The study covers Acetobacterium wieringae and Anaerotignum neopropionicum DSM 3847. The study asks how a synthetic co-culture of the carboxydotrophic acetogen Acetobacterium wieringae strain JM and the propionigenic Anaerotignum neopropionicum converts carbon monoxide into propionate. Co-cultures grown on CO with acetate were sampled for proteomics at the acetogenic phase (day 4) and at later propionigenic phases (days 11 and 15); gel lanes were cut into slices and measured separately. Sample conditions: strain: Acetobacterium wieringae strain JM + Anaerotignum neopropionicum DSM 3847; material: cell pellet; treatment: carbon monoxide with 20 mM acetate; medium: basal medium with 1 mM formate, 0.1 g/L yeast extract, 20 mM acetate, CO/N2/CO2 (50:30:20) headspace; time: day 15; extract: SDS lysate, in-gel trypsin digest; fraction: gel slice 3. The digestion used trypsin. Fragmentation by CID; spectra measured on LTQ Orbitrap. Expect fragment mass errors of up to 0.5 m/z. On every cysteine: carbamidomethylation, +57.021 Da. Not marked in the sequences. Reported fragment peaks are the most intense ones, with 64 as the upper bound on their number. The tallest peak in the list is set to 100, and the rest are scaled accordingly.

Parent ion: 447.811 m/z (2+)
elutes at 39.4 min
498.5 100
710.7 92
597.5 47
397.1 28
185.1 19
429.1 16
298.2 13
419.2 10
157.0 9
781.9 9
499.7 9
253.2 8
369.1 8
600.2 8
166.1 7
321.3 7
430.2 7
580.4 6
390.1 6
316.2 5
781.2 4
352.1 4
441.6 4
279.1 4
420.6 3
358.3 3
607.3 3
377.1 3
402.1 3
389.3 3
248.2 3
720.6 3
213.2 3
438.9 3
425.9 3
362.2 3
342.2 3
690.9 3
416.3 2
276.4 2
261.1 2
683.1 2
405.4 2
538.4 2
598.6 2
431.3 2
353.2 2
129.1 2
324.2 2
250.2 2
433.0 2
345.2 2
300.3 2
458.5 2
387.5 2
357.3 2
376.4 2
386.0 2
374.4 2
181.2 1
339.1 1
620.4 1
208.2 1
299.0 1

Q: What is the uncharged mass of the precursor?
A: 893.607 Da [(m/z − 1.00728) × 2].

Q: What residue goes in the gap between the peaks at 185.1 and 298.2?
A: Gap 113.1: leucine or isoleucine (L/I), residue mass 113.1.

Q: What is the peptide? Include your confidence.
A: IAIVPILR (99%)

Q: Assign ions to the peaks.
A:
- 498.5: y4
- 597.5: y5 +V
- 710.7: y6 +I
- 185.1: b2 +IA
- 298.2: b3 +I
- 720.6: b7
- 580.4: y5-17
- 157.0: a2 or y1-18
- 499.7: y4 isotope
- 598.6: y5 isotope

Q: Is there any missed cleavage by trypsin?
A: No, none.

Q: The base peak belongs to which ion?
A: m/z 498.5 is y4: the last 4 residues (PILR), charge 1+.

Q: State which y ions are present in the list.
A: y4, y5 and y6.